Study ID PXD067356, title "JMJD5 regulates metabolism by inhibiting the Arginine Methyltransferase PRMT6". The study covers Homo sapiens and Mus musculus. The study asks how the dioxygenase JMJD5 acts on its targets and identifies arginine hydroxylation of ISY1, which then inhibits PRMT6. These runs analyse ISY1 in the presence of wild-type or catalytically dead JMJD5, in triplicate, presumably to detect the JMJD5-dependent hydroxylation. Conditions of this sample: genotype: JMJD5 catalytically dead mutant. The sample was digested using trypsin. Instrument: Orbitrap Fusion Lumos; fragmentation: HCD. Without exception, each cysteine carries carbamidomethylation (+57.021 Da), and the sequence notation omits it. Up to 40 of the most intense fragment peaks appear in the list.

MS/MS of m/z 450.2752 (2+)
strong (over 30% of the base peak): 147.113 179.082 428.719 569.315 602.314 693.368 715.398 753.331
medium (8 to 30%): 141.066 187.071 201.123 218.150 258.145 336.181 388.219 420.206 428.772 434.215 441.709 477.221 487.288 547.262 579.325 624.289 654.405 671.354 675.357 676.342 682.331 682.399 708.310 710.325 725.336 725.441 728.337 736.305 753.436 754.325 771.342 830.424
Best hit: RGVGAGAIAK (0.90)
PTMs: none
Calculated monoisotopic mass: 898.5348 Da
Error: +1.1 ppm
Backbone bonds with an ion: 3 of 9
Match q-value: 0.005
Order not fixed by the main ion series: R1-A7
Assignments: y1 (147.113), y2 (218.150), b7 (569.315), b8 (682.399), b9 (753.436), y2-NH3 (201.123), a8 (654.405), a9 (725.441)